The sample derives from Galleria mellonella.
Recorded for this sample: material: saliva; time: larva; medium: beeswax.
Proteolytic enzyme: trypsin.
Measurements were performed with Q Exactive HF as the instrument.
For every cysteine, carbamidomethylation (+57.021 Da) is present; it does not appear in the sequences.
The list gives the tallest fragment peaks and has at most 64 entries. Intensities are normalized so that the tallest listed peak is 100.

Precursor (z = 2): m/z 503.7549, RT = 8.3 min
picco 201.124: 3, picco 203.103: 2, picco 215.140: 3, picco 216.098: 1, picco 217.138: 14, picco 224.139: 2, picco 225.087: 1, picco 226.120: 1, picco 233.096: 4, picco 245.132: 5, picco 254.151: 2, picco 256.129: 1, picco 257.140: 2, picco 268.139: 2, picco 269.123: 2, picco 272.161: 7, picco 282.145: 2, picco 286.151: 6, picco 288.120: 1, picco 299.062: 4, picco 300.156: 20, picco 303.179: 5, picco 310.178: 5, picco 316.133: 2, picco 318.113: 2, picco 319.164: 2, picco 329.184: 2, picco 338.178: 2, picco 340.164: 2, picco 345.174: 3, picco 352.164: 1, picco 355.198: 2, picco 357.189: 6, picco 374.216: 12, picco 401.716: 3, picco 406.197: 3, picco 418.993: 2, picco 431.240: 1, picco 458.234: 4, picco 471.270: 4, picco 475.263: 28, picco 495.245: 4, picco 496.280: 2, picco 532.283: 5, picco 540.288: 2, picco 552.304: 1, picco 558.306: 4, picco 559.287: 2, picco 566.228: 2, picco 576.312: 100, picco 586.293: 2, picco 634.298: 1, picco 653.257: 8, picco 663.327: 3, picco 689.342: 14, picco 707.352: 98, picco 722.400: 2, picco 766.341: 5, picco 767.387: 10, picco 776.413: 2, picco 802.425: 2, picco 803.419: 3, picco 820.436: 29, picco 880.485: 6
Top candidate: GEIMTTAQR (99%)
Calculated mass: 1005.4913 Da
Intensity explained: 77%
Bond coverage: 6 of 8
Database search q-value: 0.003
Protein: Acidic juvenile hormone-suppressible protein 1 (LOC113516266, A0ABM3N002)
Protein positions: 172-180
Protein's organism: Galleria mellonella
Neutral mass: 1005.495 Da
Order not shown by the fragments: G1-E2, Q8-R9
Ions assigned:
picco 201.124: 3 ?, picco 203.103: 2 TT internal, picco 215.140: 3 ?, picco 216.098: 1 ?, picco 217.138: 14 IM-CO internal, picco 224.139: 2 ?, picco 225.087: 1 ?, picco 226.120: 1 ?, picco 233.096: 4 MT internal, picco 245.132: 5 IM internal, picco 254.151: 2 ?, picco 256.129: 1 ?, picco 257.140: 2 ?, picco 268.139: 2 ?, picco 269.123: 2 ?, picco 272.161: 7 a3, picco 282.145: 2 b3-H2O, picco 286.151: 6 y2-NH3, picco 288.120: 1 ?, picco 299.062: 4 ?, picco 300.156: 20 b3, picco 303.179: 5 y2, picco 310.178: 5 ?, picco 316.133: 2 ?, picco 318.113: 2 ?, picco 319.164: 2 ?, picco 329.184: 2 ?, picco 338.178: 2 ?, picco 340.164: 2 ?, picco 345.174: 3 y6-H2O^2, picco 352.164: 1 ?, picco 355.198: 2 ?, picco 357.189: 6 y3-NH3, picco 374.216: 12 y3, picco 401.716: 3 y7-H2O^2, picco 406.197: 3 ?, picco 418.993: 2 ?, picco 431.240: 1 ?, picco 458.234: 4 y4-NH3, picco 471.270: 4 ?, picco 475.263: 28 y4, picco 495.245: 4 prec-NH3^2, picco 496.280: 2 ?, picco 532.283: 5 ?, picco 540.288: 2 ?, picco 552.304: 1 ?, picco 558.306: 4 y5-H2O, picco 559.287: 2 y5-NH3, picco 566.228: 2 ?, picco 576.312: 100 y5, picco 586.293: 2 ?, picco 634.298: 1 ?, picco 653.257: 8 ?, picco 663.327: 3 ?, picco 689.342: 14 y6-H2O, picco 707.352: 98 y6, picco 722.400: 2 ?, picco 766.341: 5 ?, picco 767.387: 10 ?, picco 776.413: 2 ?, picco 802.425: 2 y7-H2O, picco 803.419: 3 ?, picco 820.436: 29 y7, picco 880.485: 6 ?